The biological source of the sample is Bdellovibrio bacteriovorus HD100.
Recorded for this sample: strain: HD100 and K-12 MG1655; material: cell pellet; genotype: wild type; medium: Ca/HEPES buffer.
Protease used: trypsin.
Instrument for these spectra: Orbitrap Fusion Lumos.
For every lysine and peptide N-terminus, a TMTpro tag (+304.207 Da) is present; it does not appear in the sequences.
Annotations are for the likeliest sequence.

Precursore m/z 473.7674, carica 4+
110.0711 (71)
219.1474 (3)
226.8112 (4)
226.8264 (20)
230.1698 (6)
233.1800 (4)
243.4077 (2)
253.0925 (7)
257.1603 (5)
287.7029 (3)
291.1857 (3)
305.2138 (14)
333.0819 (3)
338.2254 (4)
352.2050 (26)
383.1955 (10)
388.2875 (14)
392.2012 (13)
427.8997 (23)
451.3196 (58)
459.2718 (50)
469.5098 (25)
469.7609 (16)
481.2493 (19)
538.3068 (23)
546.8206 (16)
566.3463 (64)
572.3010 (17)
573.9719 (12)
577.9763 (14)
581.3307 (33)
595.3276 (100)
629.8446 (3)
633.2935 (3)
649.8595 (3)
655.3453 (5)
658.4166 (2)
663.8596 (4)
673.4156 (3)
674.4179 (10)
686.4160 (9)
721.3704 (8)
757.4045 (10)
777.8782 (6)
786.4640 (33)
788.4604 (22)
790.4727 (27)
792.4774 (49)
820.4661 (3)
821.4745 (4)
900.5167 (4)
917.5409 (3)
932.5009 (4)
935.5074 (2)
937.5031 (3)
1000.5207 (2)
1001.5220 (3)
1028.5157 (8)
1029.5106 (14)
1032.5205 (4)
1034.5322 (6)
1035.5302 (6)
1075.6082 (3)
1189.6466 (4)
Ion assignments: 595.33 = b8 2+, 110.07 = H immonium, 566.35 = y2, 451.32 = y1, 459.27 = b5 2+, 352.21 = y3 2+, 469.51 = prec-NH3 4+, 538.31 = b7 2+, 481.25 = b10 3+, 469.76 = prec-NH3 4+ iso1, 305.21 = tag ion, 686.42 = b3-NH3, 721.37 = b10 2+, 253.09 = int HD, 655.35 = b9-NH3 2+, 1189.65 = b8, 663.86 = b9 2+, 900.52 = b5-NH3, 287.70 = b2 2+, 1075.61 = b7, 917.54 = b5
Possible peptides: {"IREVDTGNHDK": "99%"}
Molecular formula: C68[13C]14H136N20[15N]4O26; Monoisotopic mass: 1891.0409 Da; Precursor mass error: -0.2 ppm; Intensity explained: 54%; Backbone bonds with an ion: 6 of 10; From protein: Protein-export membrane protein SecF (secF, Q6MKZ3); Protein's organism: Bdellovibrio bacteriovorus; Order not fixed by the main ion series: I1-R2, E3-D5, T6-G7